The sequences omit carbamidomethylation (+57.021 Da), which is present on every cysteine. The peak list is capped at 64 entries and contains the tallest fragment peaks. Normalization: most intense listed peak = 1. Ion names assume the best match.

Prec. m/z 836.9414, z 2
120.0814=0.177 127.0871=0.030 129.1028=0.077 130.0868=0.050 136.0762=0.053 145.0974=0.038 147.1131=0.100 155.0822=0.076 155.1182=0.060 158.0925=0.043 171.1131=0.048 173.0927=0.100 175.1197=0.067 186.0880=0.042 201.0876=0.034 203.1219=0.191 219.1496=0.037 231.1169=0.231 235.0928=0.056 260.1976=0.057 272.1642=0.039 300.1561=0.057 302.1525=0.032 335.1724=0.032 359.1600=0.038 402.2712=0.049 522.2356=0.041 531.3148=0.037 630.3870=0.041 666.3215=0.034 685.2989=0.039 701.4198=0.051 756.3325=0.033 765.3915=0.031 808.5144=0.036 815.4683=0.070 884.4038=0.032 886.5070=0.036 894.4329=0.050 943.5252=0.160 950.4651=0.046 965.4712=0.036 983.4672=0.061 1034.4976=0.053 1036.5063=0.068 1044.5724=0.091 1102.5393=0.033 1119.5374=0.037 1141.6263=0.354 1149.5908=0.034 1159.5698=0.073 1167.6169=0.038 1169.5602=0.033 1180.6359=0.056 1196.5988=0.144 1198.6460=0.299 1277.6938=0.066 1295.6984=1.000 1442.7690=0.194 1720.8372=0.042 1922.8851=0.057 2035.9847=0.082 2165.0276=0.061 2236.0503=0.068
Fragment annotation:
147.1131,y1
260.1976,y2
402.2712,y4
531.3148,y5
630.3870,y6
701.4198,y7
815.4683,y8
886.5070,y9
943.5252,y10
1044.5724,y11
1141.6263,y12
1198.6460,y13
1295.6984,y14
1442.7690,y15
231.1169,b2
129.1028,y1-H2O
130.0868,y1-NH3
1180.6359,y13-H2O
1277.6938,y14-H2O
203.1219,a2
127.0871,internal-PG-CO
155.0822,internal-PG
158.0925,internal-AN-CO
171.1131,internal-AV
173.0927,internal-EA-CO
186.0880,internal-AN
201.0876,internal-EA
300.1561,internal-AVE
302.1525,internal-FPG
120.0814,Imm-F
Peptide: VMFPGPTGANAVEAALK (confidence 0.99)
PTMs: none
Theoretical neutral mass: 1671.8654 Da
Explained intensity: 70%
Bond coverage: 14 of 16
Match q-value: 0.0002
Taxon: Streptomyces rimosus
Residues the ladder does not order: V1-M2

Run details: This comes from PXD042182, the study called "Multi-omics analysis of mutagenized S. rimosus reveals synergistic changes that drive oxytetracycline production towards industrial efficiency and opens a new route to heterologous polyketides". This one is from Streptomyces rimosus subsp. rimosus. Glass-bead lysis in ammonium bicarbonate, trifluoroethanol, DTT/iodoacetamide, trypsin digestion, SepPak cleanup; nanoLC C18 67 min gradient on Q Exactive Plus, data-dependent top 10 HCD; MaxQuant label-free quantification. The sample: material: cells. For digestion, trypsin was used. The peak lists were processed by MaxQuant, which moves fragments of known charge to their 1+ m/z.